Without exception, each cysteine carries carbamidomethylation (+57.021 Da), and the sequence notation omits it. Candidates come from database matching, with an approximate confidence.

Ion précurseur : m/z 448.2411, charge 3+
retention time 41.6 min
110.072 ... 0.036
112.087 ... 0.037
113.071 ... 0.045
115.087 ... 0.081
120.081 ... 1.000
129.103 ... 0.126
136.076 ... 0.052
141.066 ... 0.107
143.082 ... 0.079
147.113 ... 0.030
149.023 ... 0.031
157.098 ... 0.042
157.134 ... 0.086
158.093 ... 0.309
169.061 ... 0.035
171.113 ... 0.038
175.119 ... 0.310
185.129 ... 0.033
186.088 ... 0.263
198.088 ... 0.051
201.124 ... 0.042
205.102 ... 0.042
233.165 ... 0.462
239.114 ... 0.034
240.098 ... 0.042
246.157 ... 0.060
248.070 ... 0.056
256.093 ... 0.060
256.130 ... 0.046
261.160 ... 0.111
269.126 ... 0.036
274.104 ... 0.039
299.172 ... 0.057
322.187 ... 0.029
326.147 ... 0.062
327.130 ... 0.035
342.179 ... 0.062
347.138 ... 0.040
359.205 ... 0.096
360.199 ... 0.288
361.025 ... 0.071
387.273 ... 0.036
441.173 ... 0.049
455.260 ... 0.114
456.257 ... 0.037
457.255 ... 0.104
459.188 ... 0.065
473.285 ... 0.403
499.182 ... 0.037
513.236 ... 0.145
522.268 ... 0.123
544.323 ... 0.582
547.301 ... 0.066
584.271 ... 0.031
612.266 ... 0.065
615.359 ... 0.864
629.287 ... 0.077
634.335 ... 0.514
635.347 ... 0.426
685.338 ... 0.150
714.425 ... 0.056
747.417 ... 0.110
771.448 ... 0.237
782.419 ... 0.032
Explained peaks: y1 +R at 175.119, y2 +A at 246.157, y3 +N at 360.199, y4 +L at 473.285, y5 +A at 544.323, y6 +A at 615.359, y7 +V at 714.425, y8 +G at 771.448, b2 +NA at 186.088, b5 +ASD at 459.188, b7 +IG at 629.287, y4-NH3 at 456.257, b2-NH3 at 169.061, b3-H2O at 239.114, b3-NH3 at 240.098, b4-H2O at 326.147, b4-NH3 at 327.130, b5-H2O at 441.173, b7-NH3 at 612.266, a2 at 158.093, int(AA-CO) at 115.087, int(GV-CO) at 129.103, int(AA) at 143.082, int(GV) at 157.098, int(AL-CO) at 157.134, int(IG) at 171.113, int(AL) at 185.129, int(ASD-H2O) at 256.093, int(ASD) at 274.104, int(ALN) at 299.172, Imm-R-NH3 at 112.087
Proposed sequence: NAASDIGVAALNAR (confidence 99%)
Chemical formula: C55H95N19O20
Bonds covered: 10 of 13
Source protein: Formiminotransferase-cyclodeaminase (TPE_0399, S5ZS57)
Residues: 147-160
Observed mass: 1341.701 Da
Stretches of unproven order: N1-A2, A3-D5

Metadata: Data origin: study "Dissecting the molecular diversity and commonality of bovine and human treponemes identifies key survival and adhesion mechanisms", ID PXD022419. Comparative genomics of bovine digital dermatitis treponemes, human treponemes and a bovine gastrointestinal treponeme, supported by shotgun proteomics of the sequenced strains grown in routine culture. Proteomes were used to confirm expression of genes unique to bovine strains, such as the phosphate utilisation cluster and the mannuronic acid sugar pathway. Recorded for this sample: organism: Treponema pedis; material: cell pellet. The sample was digested using trypsin. Spectra were acquired on Q Exactive.